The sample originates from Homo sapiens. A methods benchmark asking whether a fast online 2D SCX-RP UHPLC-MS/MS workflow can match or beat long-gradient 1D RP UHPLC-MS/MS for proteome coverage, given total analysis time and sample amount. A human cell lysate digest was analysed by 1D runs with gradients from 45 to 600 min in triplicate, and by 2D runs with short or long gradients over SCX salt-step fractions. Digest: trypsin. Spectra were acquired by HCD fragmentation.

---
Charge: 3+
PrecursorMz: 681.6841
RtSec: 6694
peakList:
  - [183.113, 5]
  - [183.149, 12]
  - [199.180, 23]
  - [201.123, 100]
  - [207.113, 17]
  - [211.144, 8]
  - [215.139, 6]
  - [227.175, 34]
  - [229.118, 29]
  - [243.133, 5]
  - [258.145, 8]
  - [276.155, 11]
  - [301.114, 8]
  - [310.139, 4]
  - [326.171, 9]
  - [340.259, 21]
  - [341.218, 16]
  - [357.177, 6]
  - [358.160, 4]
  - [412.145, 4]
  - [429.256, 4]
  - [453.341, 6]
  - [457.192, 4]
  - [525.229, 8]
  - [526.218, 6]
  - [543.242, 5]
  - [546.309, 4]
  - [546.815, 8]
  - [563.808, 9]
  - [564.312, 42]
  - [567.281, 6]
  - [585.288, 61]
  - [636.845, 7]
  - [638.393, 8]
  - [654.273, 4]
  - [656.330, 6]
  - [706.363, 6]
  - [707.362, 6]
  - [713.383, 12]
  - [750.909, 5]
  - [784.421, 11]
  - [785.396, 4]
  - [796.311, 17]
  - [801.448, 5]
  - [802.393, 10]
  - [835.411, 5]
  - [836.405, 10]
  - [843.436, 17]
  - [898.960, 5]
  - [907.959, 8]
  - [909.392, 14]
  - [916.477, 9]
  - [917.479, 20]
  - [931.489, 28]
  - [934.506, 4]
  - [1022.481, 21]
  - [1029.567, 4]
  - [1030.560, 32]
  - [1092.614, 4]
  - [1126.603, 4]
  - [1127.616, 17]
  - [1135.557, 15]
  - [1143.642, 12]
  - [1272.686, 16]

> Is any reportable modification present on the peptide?
The answer is yes: deamidation on Q17.

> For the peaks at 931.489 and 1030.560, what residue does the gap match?
That is a gap of 99.071, so it matches valine (V) (residue mass 99.068).

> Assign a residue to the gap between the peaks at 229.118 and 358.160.
Measured gap 129.042 versus residue mass 129.043: a match to glutamate (E).

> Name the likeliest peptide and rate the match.
DLEGENIEIVFAKPPDQ[+0.9840]K
Confidence in the match: 99%

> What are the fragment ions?
a2 at 201.123, y5 at 585.288, y9 at 1030.560, b2 at 229.118, y8 at 931.489, y15 2+ at 843.436, y11 at 1272.686, y10 at 1143.642, y6 at 713.383, y2 at 276.155, y7 at 784.421, y10-NH3 2+ at 563.808, y16 2+ at 907.959, int. GEN at 301.114, y2-H2O at 258.145, y11 2+ at 636.845, b5-H2O at 526.218, int. LE-CO at 215.139, int. ENI at 357.177, y5-H2O at 567.281, y16-H2O 2+ at 898.960, int. LE at 243.133, b3 at 358.160, int. PPD at 310.139

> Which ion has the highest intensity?
m/z 201.123 represents a2, namely the first 2 residues (DL), charge 1+, minus CO.

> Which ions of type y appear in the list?
y2, y5, y6, y7, y8, y9, y10, y11, y15 and y16.